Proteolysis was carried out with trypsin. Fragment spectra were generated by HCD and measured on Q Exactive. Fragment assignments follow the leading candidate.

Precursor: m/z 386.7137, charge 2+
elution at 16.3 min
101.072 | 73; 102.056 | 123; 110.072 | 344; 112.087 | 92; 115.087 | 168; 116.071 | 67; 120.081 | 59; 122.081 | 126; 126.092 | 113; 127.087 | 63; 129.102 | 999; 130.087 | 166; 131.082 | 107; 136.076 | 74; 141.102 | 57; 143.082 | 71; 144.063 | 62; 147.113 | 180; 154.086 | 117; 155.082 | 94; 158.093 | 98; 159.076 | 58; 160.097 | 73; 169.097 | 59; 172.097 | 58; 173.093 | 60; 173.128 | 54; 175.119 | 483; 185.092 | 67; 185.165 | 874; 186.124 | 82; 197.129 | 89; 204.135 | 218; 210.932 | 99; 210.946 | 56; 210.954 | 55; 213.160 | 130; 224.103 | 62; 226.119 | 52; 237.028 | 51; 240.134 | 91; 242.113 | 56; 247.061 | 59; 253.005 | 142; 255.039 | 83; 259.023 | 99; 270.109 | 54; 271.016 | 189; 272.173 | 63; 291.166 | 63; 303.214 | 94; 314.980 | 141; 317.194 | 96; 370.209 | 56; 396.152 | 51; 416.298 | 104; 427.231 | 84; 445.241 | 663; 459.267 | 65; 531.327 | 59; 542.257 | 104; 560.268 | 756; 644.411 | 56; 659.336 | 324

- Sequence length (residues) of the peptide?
  8 residues in total.

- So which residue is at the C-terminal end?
  The residue is lysine (K).

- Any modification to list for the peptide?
  No modifications to list.

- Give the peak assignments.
  147.113 y1 | 204.135 y2 | 291.166 y3 | 445.241 y5 | 560.268 y6 | 659.336 y7 | 213.160 b2 | 129.102 y1-H2O | 130.087 y1-NH3 | 186.124 y2-H2O | 370.209 y4-H2O | 427.231 y5-H2O | 542.257 y6-H2O | 185.165 a2 | 224.103 int(GPS-H2O) | 242.113 int(GPS) | 270.109 int(DGP)

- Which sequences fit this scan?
  IVDGPSGK (0.99)

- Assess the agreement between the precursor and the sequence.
  The error is +0.2 ppm relative to the theoretical m/z of 386.7136.